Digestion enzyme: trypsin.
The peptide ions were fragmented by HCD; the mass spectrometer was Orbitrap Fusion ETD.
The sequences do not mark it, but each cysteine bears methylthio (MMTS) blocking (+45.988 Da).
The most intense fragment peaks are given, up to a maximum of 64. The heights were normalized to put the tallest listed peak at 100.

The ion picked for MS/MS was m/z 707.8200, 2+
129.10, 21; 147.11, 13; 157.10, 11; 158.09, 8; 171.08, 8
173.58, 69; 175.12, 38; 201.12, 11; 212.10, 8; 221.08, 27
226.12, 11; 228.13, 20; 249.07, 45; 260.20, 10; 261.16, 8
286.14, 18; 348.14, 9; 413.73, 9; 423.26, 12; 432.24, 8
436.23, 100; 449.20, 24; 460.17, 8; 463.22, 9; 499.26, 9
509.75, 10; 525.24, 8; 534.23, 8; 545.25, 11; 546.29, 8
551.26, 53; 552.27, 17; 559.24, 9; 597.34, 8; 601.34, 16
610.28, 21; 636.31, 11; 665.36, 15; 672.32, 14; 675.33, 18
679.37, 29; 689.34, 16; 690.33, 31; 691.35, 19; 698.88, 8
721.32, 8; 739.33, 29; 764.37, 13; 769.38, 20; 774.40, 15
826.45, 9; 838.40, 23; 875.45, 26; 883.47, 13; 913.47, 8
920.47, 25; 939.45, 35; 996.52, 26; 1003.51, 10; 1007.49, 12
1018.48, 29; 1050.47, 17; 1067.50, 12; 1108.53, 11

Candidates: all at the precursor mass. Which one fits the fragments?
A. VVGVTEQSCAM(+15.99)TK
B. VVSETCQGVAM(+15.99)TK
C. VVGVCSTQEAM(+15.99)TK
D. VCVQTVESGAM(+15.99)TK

(D)

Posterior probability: 99%
Fragment annotation: 129.10 (y1-H2O); 147.11 (y1); 221.08 (a2); 249.07 (b2); 348.14 (b3); 449.20 (y4-NH3); 525.24 (y10-H2O++); 559.24 (b5-H2O); 610.28 (y6); 675.33 (y7-CH4SO); 721.32 (y7-H2O); 739.33 (y7); 774.40 (y8-CH4SO); 838.40 (y8); 875.45 (y9-CH4SO); 939.45 (y9); 1050.47 (y10-NH3); 1067.50 (y10)